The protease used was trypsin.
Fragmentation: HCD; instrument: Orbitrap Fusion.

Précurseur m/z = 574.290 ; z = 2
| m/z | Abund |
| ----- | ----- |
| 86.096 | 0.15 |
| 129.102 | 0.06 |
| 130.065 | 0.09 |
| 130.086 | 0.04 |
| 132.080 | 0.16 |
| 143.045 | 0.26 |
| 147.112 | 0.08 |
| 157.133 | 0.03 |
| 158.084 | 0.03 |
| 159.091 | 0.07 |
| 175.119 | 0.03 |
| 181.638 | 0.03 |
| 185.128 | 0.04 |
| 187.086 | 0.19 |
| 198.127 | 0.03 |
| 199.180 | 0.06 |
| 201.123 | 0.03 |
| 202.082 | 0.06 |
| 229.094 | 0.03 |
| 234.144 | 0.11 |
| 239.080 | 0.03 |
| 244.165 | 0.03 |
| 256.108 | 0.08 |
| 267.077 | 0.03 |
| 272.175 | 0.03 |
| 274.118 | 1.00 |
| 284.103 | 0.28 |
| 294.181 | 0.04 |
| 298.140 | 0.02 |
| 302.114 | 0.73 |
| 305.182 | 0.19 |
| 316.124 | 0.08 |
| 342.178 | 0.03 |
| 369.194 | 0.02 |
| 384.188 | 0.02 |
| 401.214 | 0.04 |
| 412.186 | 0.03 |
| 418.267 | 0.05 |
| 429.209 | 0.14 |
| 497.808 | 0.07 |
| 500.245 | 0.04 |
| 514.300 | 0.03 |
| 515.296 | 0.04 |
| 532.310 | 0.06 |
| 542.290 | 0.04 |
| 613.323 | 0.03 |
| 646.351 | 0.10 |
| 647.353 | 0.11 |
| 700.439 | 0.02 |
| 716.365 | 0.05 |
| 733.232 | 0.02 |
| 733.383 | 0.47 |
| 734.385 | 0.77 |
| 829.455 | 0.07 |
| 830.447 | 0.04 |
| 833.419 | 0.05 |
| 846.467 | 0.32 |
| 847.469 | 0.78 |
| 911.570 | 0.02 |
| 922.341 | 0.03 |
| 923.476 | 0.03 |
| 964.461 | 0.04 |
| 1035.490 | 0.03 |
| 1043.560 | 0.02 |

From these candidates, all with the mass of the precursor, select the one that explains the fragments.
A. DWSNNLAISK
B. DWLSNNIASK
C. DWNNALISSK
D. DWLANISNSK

B, namely DWLSNNIASK. Ion matches (b and y): 5 for A, 9 for B, 4 for C and 5 for D.

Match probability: 99%
Labelled peaks: 147.112 y1; 234.144 y2; 305.182 y3; 418.267 y4; 532.310 y5; 646.351 y6; 733.383 y7; 846.467 y8; 302.114 b2; 129.102 y1-H2O; 130.086 y1-NH3; 514.300 y5-H2O; 284.103 b2-H2O; 274.118 a2; 157.133 int IA-CO; 185.128 int IA; 201.123 int LS; 202.082 int SN; 229.094 int NN; 316.124 int SNN; 342.178 int NNI; 429.209 int LSNN; 86.096 imm. L/I; 159.091 imm. W